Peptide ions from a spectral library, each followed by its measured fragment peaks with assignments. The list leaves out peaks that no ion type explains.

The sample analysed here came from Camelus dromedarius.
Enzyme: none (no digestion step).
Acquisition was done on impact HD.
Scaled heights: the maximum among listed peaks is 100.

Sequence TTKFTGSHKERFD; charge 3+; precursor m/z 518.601
331.206 14 b(3)
347.678 13 y(5)^2
416.212 32 y(6)^2
451.241 18 y(11)^3
488.252 14 y(8)^2
494.776 16 b(9)^2
566.262 47 y(4)
612.301 88 y(10)^2
694.362 70 y(5)
1076.522 68 y(9)
1351.696 100 y(11)
1452.742 37 y(12)
Match probability: 99%

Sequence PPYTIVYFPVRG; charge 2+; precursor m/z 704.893
261.125 15 int(PY)
358.179 15 b(3)
362.175 57 int(PYT)
411.236 21 y(4)-NH3
428.262 33 y(4)
431.227 15 a(4)
441.217 32 b(4)-H2O
459.227 44 b(4)
475.257 24 int(PYTI)
544.320 15 a(5)
554.309 14 b(5)-H2O
572.313 37 b(5)
574.322 24 int(PYTIV)
575.334 67 y(5)
671.387 32 b(6)
738.403 100 y(6)
837.477 70 y(7)
950.542 43 y(8)
1051.624 51 y(9)
Match probability: 99%